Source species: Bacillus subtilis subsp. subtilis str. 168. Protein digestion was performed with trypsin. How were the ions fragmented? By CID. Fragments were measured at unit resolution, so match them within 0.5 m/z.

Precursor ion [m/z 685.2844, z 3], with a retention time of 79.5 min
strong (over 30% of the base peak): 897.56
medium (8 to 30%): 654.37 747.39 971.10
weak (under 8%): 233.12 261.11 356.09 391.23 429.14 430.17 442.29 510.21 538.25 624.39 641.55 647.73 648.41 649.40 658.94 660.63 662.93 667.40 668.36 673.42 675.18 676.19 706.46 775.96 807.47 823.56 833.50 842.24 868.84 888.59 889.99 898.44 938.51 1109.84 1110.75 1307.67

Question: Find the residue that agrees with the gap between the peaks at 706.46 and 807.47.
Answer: The distance between the peaks is 101.01, which fits the residue mass of threonine (T), 101.05.

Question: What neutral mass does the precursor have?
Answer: Taking the proton mass 1.00728 off the m/z and then multiplying by 3 gives 2052.831 Da.

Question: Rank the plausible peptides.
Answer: LFGADC(+57.02)DHEAMTGDEVMR
Conf.: 99%

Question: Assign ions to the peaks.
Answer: 233.12 (a2), 261.11 (b2), 647.73 (y17+++), 649.40 (y5), 706.46 (y6), 775.96 (y13++), 807.47 (y7), 833.50 (y14++), 868.84 (y15++), 897.56 (y16++), 938.51 (y8), 971.10 (y17++)

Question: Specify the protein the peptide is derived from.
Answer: Putative adenine deaminase YerA (yerA, O34909), residues 224 to 241.

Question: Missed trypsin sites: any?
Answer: Zero.